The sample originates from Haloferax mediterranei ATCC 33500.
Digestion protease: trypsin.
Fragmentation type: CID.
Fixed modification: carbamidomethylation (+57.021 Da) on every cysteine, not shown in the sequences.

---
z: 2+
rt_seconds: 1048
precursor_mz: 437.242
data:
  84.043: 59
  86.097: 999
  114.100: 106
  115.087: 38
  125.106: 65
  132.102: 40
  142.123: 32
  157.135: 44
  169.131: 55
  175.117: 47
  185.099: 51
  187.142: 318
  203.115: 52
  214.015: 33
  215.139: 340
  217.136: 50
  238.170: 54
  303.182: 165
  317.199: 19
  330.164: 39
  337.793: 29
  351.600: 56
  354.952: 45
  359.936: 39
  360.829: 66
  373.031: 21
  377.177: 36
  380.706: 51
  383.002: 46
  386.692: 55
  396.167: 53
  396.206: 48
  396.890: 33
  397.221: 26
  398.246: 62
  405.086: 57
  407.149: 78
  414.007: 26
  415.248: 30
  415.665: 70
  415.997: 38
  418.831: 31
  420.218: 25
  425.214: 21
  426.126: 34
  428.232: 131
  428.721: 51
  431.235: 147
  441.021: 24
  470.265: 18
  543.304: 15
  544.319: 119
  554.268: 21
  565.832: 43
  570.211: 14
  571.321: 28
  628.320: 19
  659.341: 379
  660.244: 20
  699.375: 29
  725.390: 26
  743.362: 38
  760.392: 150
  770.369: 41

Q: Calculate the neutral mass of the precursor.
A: It comes to 872.469 Da, via (m/z − 1.00728) × 2.

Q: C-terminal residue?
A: Arginine, i.e. R.

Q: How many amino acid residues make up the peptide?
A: It contains 7 residues.

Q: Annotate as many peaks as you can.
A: 86.097 -> immonium L/I, 659.341 -> y5, 215.139 -> b2, 187.142 -> a2, 303.182 -> y2, 760.392 -> y6, 431.235 -> y3, 428.232 -> p-H2O(2+), 544.319 -> y4, 84.043 -> immonium Q-NH3, 380.706 -> y6(2+), 175.117 -> y1, 330.164 -> b3, 743.362 -> y6-NH3, 699.375 -> b6

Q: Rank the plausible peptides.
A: LTDLQQR
ID confidence: almost certain
Other contenders: none

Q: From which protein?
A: Uncharacterized protein (HFX_2040, I3R672), residues 122 to 128.

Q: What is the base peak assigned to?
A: m/z 86.097 is identified as immonium L/I, representing the immonium ion of leucine or isoleucine.